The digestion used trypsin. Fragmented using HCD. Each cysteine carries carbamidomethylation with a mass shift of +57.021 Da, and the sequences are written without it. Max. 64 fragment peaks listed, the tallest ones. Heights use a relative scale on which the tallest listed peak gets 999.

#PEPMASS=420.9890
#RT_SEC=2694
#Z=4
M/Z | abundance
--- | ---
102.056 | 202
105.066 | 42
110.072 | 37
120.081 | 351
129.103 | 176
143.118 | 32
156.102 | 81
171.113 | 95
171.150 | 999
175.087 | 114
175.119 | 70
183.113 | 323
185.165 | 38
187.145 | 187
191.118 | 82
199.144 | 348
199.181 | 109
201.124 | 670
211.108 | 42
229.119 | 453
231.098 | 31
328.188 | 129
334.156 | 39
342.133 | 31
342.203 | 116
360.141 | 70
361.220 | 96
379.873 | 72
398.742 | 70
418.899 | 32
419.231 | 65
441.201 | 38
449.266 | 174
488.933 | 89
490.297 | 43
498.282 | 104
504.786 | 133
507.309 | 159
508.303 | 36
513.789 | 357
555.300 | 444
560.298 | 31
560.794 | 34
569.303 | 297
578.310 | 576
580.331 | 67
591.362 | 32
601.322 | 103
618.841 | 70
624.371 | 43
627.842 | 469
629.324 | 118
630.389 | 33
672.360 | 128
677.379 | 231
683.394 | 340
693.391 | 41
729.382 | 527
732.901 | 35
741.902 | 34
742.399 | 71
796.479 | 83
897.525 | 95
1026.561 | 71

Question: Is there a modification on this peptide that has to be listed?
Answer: No.

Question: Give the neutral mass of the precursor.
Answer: Multiplying (m/z − 1.00728) by 4 gives a neutral mass of 1679.927 Da.

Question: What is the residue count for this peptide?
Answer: Its length is 15 residues.

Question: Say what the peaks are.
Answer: 102.056 imm(E); 110.072 imm(H); 171.150 a2; 175.119 y1; 199.144 b2; 201.124 int. VE-CO; 211.108 int. VE-H2O; 229.119 int. VE; 231.098 int. ET; 328.188 b3; 342.203 y6++; 360.141 int. EET; 361.220 y3; 398.742 y7++; 418.899 y11+++; 449.266 y8++; 498.282 y4; 504.786 y9-H2O++; 513.789 y9++; 555.300 y5; 569.303 y10-H2O++; 578.310 y10++; 618.841 y11-H2O++; 627.842 y11++; 677.379 y12++; 683.394 y6; 732.901 y13-H2O++; 741.902 y13++; 796.479 y7; 897.525 y8; 1026.561 y9

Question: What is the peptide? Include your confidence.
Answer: VVEVVEETIKGHSVR
How sure: 99%

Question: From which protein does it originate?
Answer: Threonylcarbamoyladenosine tRNA methylthiotransferase (CDKAL1, Q5VV42), residues 163 to 177.

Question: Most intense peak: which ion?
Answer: The ion a2 gives the peak at m/z 171.150; it corresponds to the first 2 residues (VV), charge 1+, minus CO.

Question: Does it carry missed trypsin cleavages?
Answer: 1 skipped, after K10.

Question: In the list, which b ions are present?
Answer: b2 and b3.